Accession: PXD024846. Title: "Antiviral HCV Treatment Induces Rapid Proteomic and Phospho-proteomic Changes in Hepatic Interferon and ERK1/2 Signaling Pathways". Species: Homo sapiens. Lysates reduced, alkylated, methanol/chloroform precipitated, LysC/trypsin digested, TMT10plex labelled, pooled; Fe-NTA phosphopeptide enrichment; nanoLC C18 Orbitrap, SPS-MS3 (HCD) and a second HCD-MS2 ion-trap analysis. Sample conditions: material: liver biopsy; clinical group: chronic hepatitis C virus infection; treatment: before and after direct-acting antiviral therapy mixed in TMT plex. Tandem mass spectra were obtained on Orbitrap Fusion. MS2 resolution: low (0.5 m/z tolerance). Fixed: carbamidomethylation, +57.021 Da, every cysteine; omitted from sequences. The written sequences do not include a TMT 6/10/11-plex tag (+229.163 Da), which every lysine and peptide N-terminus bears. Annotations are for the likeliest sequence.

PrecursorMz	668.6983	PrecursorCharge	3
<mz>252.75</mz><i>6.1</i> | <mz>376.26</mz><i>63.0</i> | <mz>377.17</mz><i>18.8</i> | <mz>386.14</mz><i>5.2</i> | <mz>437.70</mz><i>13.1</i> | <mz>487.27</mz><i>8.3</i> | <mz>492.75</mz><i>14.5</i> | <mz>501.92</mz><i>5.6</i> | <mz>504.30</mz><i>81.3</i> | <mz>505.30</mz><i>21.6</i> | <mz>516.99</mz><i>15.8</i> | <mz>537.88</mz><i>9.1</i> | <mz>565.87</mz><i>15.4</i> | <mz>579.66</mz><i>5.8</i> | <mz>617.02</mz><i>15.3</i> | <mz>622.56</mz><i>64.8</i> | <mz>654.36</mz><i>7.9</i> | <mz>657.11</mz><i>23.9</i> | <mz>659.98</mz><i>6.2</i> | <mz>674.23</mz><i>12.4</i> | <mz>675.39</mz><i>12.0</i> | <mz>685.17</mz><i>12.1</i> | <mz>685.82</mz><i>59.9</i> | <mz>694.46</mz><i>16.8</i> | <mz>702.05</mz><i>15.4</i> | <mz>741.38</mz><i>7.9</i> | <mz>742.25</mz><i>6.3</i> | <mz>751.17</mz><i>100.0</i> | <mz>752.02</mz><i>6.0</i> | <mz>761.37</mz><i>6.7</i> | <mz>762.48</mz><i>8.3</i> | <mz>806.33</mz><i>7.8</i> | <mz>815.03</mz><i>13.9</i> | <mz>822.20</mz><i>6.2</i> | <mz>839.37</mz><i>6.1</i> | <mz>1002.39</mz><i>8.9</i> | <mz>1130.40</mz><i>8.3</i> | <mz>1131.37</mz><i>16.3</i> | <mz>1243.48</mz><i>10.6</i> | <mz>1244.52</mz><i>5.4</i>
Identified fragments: 376.26 -> y1; 504.30 -> y2; 252.75 -> y2++; 674.23 -> y4; 761.37 -> y5; 437.70 -> y6++; 839.37 -> b5; 1130.40 -> b7; 565.87 -> b7++; 1243.48 -> b8; 622.56 -> b8++; 694.46 -> b10++; 751.17 -> b11++; 815.03 -> b12++; 487.27 -> y2-NH3; 654.36 -> b4-H3PO4; 741.38 -> b5-H3PO4; 516.99 -> b7-H3PO4++; 685.17 -> b10-H2O++; 702.05 -> b11-H3PO4++; 492.75 -> b6-H2O++ or y7-H2O++; 617.02 -> b9-H3PO4++ or y3; 1002.39 -> b6 or y7; 377.17 -> y1 isotope; 505.30 -> y2 isotope; 1244.52 -> b8 isotope
Proposed peptides: {"LES[Phospho]LSYQLSGLQK": "75%", "LESLS[Phospho]YQLSGLQK": "25%"}
Measured neutral mass: 2003.073 Da